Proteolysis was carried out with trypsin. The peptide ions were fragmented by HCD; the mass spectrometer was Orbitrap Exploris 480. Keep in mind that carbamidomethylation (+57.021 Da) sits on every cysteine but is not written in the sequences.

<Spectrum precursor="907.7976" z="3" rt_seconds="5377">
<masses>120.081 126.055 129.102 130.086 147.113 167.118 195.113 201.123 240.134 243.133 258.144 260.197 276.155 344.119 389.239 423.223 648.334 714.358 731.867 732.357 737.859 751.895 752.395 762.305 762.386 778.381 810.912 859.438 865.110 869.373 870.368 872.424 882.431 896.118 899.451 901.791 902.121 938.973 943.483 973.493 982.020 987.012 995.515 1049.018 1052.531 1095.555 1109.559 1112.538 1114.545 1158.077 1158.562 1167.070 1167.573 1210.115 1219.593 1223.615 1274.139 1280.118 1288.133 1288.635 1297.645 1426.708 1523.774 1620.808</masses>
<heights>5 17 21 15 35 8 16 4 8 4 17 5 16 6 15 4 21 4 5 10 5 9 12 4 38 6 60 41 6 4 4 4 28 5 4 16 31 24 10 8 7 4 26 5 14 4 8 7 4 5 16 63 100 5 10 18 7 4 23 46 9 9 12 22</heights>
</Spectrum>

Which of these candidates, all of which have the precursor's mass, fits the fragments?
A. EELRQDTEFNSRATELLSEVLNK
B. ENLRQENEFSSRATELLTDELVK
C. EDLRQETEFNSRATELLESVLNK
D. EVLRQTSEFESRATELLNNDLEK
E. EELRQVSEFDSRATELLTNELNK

Which one? D, EVLRQTSEFESRATELLNNDLEK. Matches among the b and y ions: 3 for A, 2 for B, 3 for C, 18 for D and 2 for E.

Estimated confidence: very strong
Annotated peaks: 120.081 -> immonium F; 129.102 -> y1-H2O; 130.086 -> y1-NH3; 147.113 -> y1; 201.123 -> a2; 243.133 -> internal EL; 258.144 -> y2-H2O; 276.155 -> y2; 344.119 -> internal NND; 389.239 -> y3; 423.223 -> y7^2; 731.867 -> b12^2; 732.357 -> y6; 751.895 -> y13^2; 752.395 -> y13^2 isotope; 882.431 -> b15^2; 901.791 -> p-H2O^3; 902.121 -> p-NH3^3; 938.973 -> b16^2; 943.483 -> b8; 995.515 -> b17^2; 1052.531 -> b18^2; 1109.559 -> b19^2; 1112.538 -> y19^2; 1158.562 -> b20-NH3^2; 1167.070 -> b20^2; 1167.573 -> b20^2 isotope; 1219.593 -> b10; 1223.615 -> b21^2; 1288.133 -> b22^2; 1288.635 -> b22^2 isotope